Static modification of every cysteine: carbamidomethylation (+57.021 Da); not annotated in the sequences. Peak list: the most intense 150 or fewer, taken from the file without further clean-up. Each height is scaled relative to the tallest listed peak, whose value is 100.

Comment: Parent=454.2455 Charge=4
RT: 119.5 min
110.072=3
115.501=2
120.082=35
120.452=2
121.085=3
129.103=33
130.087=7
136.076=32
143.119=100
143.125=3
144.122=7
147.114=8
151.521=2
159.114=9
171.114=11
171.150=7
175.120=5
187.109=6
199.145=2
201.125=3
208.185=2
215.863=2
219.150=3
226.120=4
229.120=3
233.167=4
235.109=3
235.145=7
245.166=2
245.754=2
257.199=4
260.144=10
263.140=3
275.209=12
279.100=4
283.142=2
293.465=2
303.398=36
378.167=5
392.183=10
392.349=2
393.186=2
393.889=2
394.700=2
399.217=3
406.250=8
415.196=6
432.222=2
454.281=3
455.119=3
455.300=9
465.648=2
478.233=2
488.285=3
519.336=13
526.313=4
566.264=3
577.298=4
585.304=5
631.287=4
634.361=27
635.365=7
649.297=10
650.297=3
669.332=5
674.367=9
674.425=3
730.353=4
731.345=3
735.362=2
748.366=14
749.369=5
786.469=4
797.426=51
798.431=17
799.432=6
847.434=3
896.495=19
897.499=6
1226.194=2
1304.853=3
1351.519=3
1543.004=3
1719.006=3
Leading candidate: GLGNKDFSVVYDLMKK
How sure: firm, 99%
Also possible: nothing close
Elemental formula: C82H132N20O24S
Monoisotopic mass: 1812.9444 Da
Precursor mass error: +4.7 ppm
Matched intensity: 72%
Backbone bonds with an ion: 9 of 15
Order not shown by the fragments: G1-L2, G3-D6, F7-V9
Assigned peaks: imm F at 120.08; imm F iso1 at 121.09; y1-H2O at 129.10; y1-NH3 at 130.09; imm Y at 136.08; a2 at 143.12; a2 iso1 at 144.12; y1 at 147.11; int SV-CO at 159.11; b2 at 171.11; int VV-CO at 171.15; int SV at 187.11; int VV at 199.15; int DL-CO at 201.13; int DL at 229.12; int FS at 235.11; int VY-CO at 235.15; y2-H2O at 257.20; int MK at 260.14; int VY at 263.14; y2 at 275.21; int YD at 279.10; int VYD at 378.17; int YDL at 392.18; int YDL iso1 at 393.19; y6++ at 399.22; y3 at 406.25; int GNKD at 415.20; int KDFS at 478.23; y4 at 519.34; b6 at 585.30; y5 at 634.36; y5 iso1 at 635.37; y6 at 797.43; y6 iso1 at 798.43; y6 iso2 at 799.43; y7 at 896.50; y7 iso1 at 897.50

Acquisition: The biological source of the sample is Drosophila melanogaster. Digestion of the proteins employed trypsin. MS/MS fragmentation: HCD.